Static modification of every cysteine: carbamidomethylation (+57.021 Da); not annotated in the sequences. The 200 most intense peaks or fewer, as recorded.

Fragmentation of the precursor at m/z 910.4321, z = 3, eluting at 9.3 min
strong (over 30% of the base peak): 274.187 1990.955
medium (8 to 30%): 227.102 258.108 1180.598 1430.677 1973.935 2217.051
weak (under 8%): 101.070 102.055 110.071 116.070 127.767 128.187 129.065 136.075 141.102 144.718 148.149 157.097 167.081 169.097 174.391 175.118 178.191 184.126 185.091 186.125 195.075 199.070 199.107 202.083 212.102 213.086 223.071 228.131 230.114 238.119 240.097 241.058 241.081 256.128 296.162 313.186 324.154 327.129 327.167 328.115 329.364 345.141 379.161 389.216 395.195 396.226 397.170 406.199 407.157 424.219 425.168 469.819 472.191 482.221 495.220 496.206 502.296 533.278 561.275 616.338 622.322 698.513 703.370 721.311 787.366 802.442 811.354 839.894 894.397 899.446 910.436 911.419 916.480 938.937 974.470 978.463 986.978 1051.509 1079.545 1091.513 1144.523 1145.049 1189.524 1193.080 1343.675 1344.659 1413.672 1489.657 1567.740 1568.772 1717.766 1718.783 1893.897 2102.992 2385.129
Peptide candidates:
* QESPAPEPPTQHSYTYNVSNLDVR - 99%
Elemental formula: C118H177N33O42 | Theoretical neutral mass: 2728.2729 Da | Matched intensity: 84% | Bond coverage: 18 of 23 | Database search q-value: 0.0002 | Precursor neutral mass: 2728.274 Da
What each peak is: 101.070 = a1, 102.055 = imm. E, 110.071 = imm. H, 136.075 = imm. Y, 141.102 = int. PA-CO, 157.097 = int. SP-CO, 167.081 = int. SP-H2O, 169.097 = int. PA, 175.118 = y1, 185.091 = int. SP, 199.107 = int. PT, 202.083 = int. SN, 227.102 = int. PE, 230.114 = a2, 238.119 = int. SPA-H2O, 240.097 = b2-H2O, 241.081 = b2-NH3, 256.128 = int. SPA, 258.108 = b2, 274.187 = y2, 296.162 = int. PPT, 324.154 = int. PEP, 327.129 = b3-H2O, 327.167 = int. PTQ, 328.115 = b3-NH3, 345.141 = b3, 379.161 = int. TYN, 389.216 = y3, 424.219 = int. PPTQ, 425.168 = b4-NH3, 495.220 = b5-H2O, 496.206 = b5-NH3, 502.296 = y4, 561.275 = int. PPTQH, 616.338 = y5, 703.370 = y6, 721.311 = b7-H2O, 802.442 = y7, 839.894 = y14-NH3(2+), 899.446 = y8-NH3, 916.480 = y8, 938.937 = y16-NH3(2+), 986.978 = y17-H2O(2+), 1051.509 = y18-H2O(2+), 1079.545 = y9, 1144.523 = b11-H2O, 1180.598 = y10, 1193.080 = y21(2+), 1343.675 = y11, 1413.672 = y12-NH3, 1430.677 = y12, 1567.740 = y13, 1893.897 = y16, 1973.935 = y17-NH3, 1990.955 = y17, 2102.992 = y18-NH3, 2217.051 = y19, 2385.129 = y21

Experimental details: Digest: trypsin. Instrument used: Orbitrap Fusion Lumos.